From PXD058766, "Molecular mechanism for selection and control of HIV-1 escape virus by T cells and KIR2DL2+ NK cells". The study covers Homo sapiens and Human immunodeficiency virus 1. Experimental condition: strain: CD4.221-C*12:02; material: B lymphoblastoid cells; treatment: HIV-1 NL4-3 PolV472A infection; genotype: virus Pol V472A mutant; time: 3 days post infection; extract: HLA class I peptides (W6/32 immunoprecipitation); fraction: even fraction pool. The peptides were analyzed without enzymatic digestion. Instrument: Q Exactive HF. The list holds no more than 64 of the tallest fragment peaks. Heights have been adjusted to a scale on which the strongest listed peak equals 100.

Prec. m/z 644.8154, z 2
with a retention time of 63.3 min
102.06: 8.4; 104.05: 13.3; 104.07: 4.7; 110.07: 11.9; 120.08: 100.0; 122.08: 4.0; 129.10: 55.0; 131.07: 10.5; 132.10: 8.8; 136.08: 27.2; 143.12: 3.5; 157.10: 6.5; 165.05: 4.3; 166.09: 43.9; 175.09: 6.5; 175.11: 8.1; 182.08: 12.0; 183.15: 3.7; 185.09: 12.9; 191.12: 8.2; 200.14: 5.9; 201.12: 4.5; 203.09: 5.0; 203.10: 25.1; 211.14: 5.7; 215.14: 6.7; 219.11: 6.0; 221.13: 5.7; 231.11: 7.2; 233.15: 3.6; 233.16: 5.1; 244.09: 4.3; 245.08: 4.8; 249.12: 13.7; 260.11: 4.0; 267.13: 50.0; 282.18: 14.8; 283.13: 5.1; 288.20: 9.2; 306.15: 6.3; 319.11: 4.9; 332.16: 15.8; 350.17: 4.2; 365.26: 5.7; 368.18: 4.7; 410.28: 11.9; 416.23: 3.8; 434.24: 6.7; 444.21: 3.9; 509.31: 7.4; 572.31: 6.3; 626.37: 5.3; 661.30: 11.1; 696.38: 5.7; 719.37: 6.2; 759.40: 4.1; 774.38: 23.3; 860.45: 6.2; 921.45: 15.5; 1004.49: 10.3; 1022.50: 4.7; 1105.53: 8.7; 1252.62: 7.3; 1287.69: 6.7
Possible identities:
  MAKSNELFTTF	confident
Modifications: none | Calculated monoisotopic mass: 1287.6169 Da | Mass error: -0.5 ppm | Bond coverage: 6 of 10 | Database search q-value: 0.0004
Peak labels:
* 166.09 = y1 +F
* 267.13 = y2 +T
* 368.18 = y3 +T
* 203.09 = b2 +MA
* 661.30 = b6
* 774.38 = b7 +L
* 921.45 = b8 +F
* 1022.50 = b9 +T
* 249.12 = y2-H2O
* 350.17 = y3-H2O
* 1004.49 = b9-H2O
* 1105.53 = b10-H2O
* 175.09 = a2
* 175.11 = internal TT-CO
* 185.09 = internal TT-H2O
* 200.14 = internal AK
* 203.10 = internal TT
* 244.09 = internal NE
* 444.21 = internal SNEL
* 102.06 = immonium E
* 104.05 = immonium M
* 120.08 = immonium F